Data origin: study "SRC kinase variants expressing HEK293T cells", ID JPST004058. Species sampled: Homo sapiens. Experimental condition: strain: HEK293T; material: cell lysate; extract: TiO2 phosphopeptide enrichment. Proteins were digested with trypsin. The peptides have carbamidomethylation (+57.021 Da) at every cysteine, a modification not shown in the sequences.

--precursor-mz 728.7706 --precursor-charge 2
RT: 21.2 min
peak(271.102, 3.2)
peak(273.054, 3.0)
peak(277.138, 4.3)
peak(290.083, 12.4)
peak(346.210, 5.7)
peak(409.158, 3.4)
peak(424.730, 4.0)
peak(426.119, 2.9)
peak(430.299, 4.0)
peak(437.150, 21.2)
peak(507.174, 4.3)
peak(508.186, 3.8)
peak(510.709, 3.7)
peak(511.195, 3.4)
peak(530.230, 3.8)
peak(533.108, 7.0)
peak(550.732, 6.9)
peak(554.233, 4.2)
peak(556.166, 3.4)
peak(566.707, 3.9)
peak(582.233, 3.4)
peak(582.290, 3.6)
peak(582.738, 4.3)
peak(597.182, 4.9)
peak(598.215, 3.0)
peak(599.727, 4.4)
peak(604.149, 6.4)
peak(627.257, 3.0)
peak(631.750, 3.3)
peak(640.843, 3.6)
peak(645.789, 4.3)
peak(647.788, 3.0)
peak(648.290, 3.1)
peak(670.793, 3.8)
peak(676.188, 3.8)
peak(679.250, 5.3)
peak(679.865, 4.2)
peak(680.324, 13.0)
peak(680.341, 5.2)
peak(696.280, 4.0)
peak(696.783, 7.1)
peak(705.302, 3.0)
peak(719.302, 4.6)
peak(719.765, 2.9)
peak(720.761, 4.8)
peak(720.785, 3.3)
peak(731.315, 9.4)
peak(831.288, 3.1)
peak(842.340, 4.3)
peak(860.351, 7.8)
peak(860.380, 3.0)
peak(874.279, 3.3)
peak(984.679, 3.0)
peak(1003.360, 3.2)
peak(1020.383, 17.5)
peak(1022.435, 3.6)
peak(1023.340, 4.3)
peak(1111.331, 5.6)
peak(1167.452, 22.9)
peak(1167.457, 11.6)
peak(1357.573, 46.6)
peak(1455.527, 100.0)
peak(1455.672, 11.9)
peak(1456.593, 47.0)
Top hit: CEFCEY[+79.9663]AAAQK
Confidence in the match: 99%
Close rivals: n/a
Modifications: phosphorylation on Y6
Elemental formula: C58H86N15O23PS2
Bonds covered: 5 of 10
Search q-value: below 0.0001
Organism: Homo sapiens
Observed mass: 1455.527 Da
Fragment assignments:
1167.452  y9
437.150  b3
1020.383  y8
290.083  b2
731.315  y6
860.351  y7
533.108  CEY[+79.9663] internal
604.149  CEY[+79.9663]A internal
346.210  y3
1111.331  b8
597.182  b4
842.340  y7-H2O
409.158  a3
1003.360  y8-NH3
719.765  precursor-H2O++